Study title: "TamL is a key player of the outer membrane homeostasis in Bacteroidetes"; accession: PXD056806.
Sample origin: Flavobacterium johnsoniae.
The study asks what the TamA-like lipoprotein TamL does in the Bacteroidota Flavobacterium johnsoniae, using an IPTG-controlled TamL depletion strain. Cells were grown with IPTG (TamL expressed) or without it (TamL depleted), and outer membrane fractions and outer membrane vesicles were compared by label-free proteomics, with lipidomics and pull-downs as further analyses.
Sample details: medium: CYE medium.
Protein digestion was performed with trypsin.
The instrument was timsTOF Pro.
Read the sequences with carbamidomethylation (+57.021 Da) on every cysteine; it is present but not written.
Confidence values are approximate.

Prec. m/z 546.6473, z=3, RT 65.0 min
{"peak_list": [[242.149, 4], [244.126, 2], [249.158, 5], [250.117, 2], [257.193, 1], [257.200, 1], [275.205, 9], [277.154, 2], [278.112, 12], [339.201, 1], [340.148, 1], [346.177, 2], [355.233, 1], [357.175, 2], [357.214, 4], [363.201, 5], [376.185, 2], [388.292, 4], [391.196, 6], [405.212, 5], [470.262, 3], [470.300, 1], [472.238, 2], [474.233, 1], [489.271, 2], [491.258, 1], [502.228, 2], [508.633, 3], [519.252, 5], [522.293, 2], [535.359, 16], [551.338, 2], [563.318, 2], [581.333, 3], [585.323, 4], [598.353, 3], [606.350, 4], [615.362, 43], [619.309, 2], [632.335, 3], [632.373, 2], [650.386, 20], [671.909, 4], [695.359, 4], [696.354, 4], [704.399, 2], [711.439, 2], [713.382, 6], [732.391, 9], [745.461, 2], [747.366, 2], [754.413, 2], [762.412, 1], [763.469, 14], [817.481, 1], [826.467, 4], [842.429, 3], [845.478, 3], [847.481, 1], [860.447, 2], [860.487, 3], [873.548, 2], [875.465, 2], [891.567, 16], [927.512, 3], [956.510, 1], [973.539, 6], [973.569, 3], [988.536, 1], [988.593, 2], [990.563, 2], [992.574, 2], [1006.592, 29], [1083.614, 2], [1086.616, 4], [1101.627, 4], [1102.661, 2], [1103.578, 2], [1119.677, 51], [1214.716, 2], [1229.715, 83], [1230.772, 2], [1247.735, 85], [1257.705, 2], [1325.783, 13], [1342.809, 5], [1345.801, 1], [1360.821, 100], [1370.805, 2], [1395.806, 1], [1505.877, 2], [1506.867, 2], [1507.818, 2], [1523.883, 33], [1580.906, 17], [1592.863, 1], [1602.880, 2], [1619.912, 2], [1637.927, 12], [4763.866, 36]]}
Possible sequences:
- GGYLQIDKLDFIKK (confident, 99%)
PTMs: none | Calculated mass: 1636.9188 Da | Explained intensity: 79% | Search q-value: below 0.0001 | Protein's organism: Flavobacterium johnsoniae | Neutral mass: 1636.920 Da | Residues whose order the peaks leave open: none
Annotated peaks: y11 1360.821 | y10 1247.735 | y10-H2O 1229.715 | y9 1119.677 | y10-H2O++ 615.362 | y12 1523.883 | y8 1006.592 | y5 650.386 | y13 1580.906 | y7 891.567 | y4 535.359 | y6 763.469 | prec 1637.927 | b3 278.112 | y2 275.205 | b4 391.196 | b5 519.252 | y11-H2O 1342.809 | internal YLQ 405.212 | internal YL-CO 249.158 | a4 363.201 | y11-H2O++ 671.909 | internal IDK 357.214 | internal LQ 242.149 | y3 388.292 | y12+++ 508.633 | b6 632.335 | internal LQID 470.262 | internal LDF 376.185 | y9-NH3 1102.661 | y12-NH3 1506.867 | y6-H2O 745.461 | internal DKLD 472.238 | b8 875.465 | internal YL 277.154 | y12-H2O 1505.877 | b10 1103.578 | y9-H2O++ 551.338 | internal LDFI 489.271 | b5-NH3 502.228 | y7-H2O 873.548 | a3 250.117 | b7 747.366 | y8-H2O 988.593 | internal QID 357.175 | y5-H2O 632.373 | internal IDKL 470.300 | b9 988.536 | internal LQI 355.233 | a5 491.258